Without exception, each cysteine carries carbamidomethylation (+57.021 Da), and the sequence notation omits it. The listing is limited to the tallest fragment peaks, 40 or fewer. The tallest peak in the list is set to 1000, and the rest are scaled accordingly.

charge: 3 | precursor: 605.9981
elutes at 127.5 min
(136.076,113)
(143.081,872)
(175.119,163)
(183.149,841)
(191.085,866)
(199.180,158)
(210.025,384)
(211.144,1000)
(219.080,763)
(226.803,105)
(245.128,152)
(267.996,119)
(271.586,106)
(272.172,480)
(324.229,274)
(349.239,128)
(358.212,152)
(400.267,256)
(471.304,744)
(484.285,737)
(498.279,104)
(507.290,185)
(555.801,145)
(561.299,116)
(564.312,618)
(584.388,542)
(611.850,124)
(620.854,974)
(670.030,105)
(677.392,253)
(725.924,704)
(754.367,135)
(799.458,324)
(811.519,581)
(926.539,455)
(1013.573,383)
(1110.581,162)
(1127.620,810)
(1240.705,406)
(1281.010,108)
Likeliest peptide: SMFPLINSN[Deamidated]NLLAKPR (probable)
Molecular formula: C81H134N22O23S
Mass error: +0.6 ppm
Residues the ladder does not order: S1-M2
Peak assignments:
175.119 → y1
272.172 → y2
400.267 → y3
471.304 → y4
584.388 → y5
349.239 → y6^2
811.519 → y7
926.539 → y8
1013.573 → y9
507.290 → y9^2
1127.620 → y10
564.312 → y10^2
1240.705 → y11
620.854 → y11^2
677.392 → y12^2
725.924 → y13^2
484.285 → y13^3
799.458 → y14^2
219.080 → b2
1110.581 → y10-NH3
555.801 → y10-NH3^2
611.850 → y11-H2O^2
191.085 → a2
183.149 → PL-CO internal
211.144 → PL internal
245.128 → FP internal
324.229 → PLI internal
358.212 → FPL internal

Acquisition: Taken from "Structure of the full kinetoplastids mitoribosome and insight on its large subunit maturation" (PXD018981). Organisms in this study: Leishmania tarentolae and Trypanosoma cruzi cruzi. Proteins were proteolysed with trypsin. Instrument for these spectra: Q Exactive.